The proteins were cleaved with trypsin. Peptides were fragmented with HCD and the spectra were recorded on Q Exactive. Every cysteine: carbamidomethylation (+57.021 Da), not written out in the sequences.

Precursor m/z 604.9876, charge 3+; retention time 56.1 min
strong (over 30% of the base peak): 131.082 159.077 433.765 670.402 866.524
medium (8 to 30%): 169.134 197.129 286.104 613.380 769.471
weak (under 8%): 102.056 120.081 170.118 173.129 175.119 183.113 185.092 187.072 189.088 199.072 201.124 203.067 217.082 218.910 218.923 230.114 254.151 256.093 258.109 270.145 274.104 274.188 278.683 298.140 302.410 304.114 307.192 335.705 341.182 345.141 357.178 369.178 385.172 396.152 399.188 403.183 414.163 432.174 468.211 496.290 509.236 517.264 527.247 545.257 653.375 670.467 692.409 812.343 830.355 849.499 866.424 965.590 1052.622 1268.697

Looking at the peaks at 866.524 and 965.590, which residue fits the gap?
The match is valine (V): gap 99.066, residue mass 99.068.

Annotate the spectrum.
[(175.119, "y(1) +R"), (274.188, "y(2) +V"), (613.380, "y(4) +PK[GG]"), (307.192, "y(4)++"), (670.402, "y(5) +G"), (335.705, "y(5)++"), (769.471, "y(6) +V"), (866.524, "y(7) +P"), (433.765, "y(7)++"), (965.590, "y(8) +V"), (1052.622, "y(9) +S"), (1268.697, "y(11) +SE"), (159.077, "b(2) +SA"), (230.114, "b(3) +A"), (345.141, "b(4) +D"), (432.174, "b(5) +S"), (545.257, "b(6) +I"), (653.375, "y(5)-NH3"), (849.499, "y(7)-NH3"), (414.163, "b(5)-H2O"), (527.247, "b(6)-H2O"), (830.355, "b(9)-H2O"), (131.082, "a(2)"), (517.264, "a(6)"), (169.134, "internal VP-CO"), (173.129, "internal SI-CO"), (183.113, "internal SI-H2O"), (187.072, "internal AD"), (189.088, "internal SE-CO"), (197.129, "internal VP"), (199.072, "internal SE-H2O"), (201.124, "internal SI"), (203.067, "internal DS"), (217.082, "internal SE"), (254.151, "internal PVG"), (256.093, "internal ADS-H2O"), (258.109, "internal AAD"), (274.104, "internal ADS"), (286.104, "internal SES-H2O"), (304.114, "internal SES"), (403.183, "internal DSIS"), (496.290, "internal VGPK[GG]"), (692.409, "internal PVGPK[GG]V"), (102.056, "immonium E")]

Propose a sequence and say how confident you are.
SAADSISESVPVGPK[GG]VR
Confidence in the match: 0.99

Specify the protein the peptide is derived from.
Ubiquitin carboxyl-terminal hydrolase 5 (USP5, P45974), residues 779 to 795.

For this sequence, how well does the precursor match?
theoretical_mz=604.9865; error=+1.8 ppm.